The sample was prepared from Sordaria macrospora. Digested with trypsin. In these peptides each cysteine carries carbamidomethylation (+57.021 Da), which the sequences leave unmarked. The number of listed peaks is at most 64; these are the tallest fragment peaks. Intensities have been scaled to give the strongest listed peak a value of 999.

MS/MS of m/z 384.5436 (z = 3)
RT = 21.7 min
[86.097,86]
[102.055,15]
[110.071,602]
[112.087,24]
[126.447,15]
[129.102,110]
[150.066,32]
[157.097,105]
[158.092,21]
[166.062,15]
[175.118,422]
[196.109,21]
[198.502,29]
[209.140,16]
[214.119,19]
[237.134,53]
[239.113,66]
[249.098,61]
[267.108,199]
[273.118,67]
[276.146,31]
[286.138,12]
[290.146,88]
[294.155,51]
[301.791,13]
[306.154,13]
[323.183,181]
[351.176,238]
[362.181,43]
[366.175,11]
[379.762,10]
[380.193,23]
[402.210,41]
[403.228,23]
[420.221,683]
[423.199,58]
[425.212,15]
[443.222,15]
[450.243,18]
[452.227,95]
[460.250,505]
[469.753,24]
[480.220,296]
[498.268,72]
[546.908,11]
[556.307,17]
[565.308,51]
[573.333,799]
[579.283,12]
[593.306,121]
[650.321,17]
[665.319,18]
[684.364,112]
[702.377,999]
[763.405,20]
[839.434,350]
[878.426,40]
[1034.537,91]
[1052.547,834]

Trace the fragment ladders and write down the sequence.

At charge 3+, a precursor m/z of 384.5436 gives a neutral mass of 1150.609 Da.

Series: y; read from: C-terminus; start: water plus a proton (19.018):
y1 175.118: +156.100 = R
y2 290.146: +115.028 = D
y3 403.228: +113.082 = L/I
y4 460.250: +57.022 = G
y5 573.333: +113.083 = L/I
y6 702.377: +129.044 = E
y7 839.434: +137.057 = H
y(n) 1052.547: +213.113 = a gap, perhaps G + R, or N + V
Whole peptide (MH+) minus the last y ion: 99.07 = V

b ions, from the N-terminus, starting at a proton (1.007):
b(n) 157.097: +156.090 = a gap, perhaps R, or G + V
b(n) 214.119: +57.022 = G
b(n) 450.243: +236.124 = a gap, perhaps H + V
b(n) 579.283: +129.040 = E

b 157.097 plus y 1052.547 differs from the neutral mass plus two protons by 57.02 = G
b 214.119 plus y 839.434 differs from the neutral mass plus two protons by 99.07 = V

Match: VGGVHEIGLDR, calculated mass 1150.609 Da. Telling L from I takes more than these masses.

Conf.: 99%
Marked peaks: 86.097 imm L/I | 102.055 imm E | 110.071 imm H | 112.087 imm R-NH3 | 129.102 a2 | 157.097 b2 | 158.092 y1-NH3 | 175.118 y1 | 196.109 b3-H2O | 209.140 internal-VH-CO | 214.119 b3 | 237.134 internal-VH | 239.113 internal-HE-CO | 249.098 internal-HE-H2O | 267.108 internal-HE | 273.118 y2-NH3 | 286.138 internal-GLD | 290.146 y2 | 294.155 internal-GVH | 351.176 internal-GGVH | 362.181 internal-HEI-H2O | 366.175 internal-VHE | 380.193 internal-HEI | 403.228 y3 | 420.221 y7++ | 423.199 internal-GVHE | 443.222 y4-NH3 | 450.243 b5 | 460.250 y4 | 469.753 y8++ | 498.268 y9++ | 556.307 y5-NH3 | 573.333 y5 | 579.283 b6 | 684.364 y6-H2O | 702.377 y6 | 839.434 y7 | 1034.537 y10-H2O | 1052.547 y10